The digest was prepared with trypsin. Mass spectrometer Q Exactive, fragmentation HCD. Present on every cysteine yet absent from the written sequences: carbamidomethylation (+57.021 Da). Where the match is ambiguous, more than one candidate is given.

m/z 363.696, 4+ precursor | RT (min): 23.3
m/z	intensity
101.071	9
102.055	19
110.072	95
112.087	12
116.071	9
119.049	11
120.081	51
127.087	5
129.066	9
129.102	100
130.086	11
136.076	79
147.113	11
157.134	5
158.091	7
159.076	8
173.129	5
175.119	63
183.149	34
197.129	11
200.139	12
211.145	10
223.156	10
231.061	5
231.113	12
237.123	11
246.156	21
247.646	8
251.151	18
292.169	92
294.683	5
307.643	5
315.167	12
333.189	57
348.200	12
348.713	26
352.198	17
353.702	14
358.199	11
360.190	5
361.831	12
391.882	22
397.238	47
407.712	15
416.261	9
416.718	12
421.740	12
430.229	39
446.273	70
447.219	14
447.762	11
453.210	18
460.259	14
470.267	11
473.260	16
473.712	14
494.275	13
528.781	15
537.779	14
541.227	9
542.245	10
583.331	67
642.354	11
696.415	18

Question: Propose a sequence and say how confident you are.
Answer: AKDDQTPLHISAR
Conf.: very high, 99%
Also possible: nothing close

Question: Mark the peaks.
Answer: imm(Q) = 101.07, imm(H) = 110.07, imm(R-NH3) = 112.09, y1-NH3 = 158.09, internal SA = 159.08, y1 = 175.12, internal PL-CO = 183.15, b2 = 200.14, internal PL = 211.15, internal LH-CO = 223.16, internal DD = 231.06, y2 = 246.16, internal LH = 251.15, y5^2 = 292.17, b3 = 315.17, y3 = 333.19, y6^2 = 348.71, y7^2 = 397.24, y4 = 446.27, y8^2 = 447.76, b5-NH3 = 541.23, y5 = 583.33, y6 = 696.42

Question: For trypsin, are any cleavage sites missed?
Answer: Yes, 1; the enzyme did not cut after K2.